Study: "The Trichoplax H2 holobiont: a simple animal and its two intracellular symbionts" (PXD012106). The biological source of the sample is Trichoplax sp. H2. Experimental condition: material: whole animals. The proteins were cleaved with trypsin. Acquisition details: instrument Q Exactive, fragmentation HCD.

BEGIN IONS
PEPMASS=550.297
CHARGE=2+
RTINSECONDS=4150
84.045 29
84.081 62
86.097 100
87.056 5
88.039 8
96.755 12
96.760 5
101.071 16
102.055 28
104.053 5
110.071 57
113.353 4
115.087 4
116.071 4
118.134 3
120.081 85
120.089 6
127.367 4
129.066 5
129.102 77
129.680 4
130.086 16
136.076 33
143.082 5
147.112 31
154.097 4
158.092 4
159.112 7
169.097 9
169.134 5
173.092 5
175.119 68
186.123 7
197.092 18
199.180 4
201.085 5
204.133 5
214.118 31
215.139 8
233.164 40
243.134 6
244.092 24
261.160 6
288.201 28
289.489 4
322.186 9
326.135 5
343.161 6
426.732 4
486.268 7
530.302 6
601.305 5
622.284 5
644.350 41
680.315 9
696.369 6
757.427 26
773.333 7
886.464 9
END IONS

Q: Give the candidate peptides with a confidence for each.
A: VNELNNQLR (confidence 99%)

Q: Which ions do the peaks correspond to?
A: y1 = 175.12, y2 = 288.20, y4 = 530.30, y5 = 644.35, y6 = 757.43, y7 = 886.46, b2 = 214.12, b3 = 343.16, y1-NH3 = 158.09, b2-NH3 = 197.09, b3-NH3 = 326.14, a2 = 186.12, E-H2O immonium = 84.05, L/I immonium = 86.10, N immonium = 87.06, Q immonium = 101.07, E immonium = 102.06

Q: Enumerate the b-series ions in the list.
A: b2 and b3.

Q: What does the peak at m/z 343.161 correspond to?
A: The ion b3 gives the peak at m/z 343.161; it corresponds to the first 3 residues (VNE), charge 1+.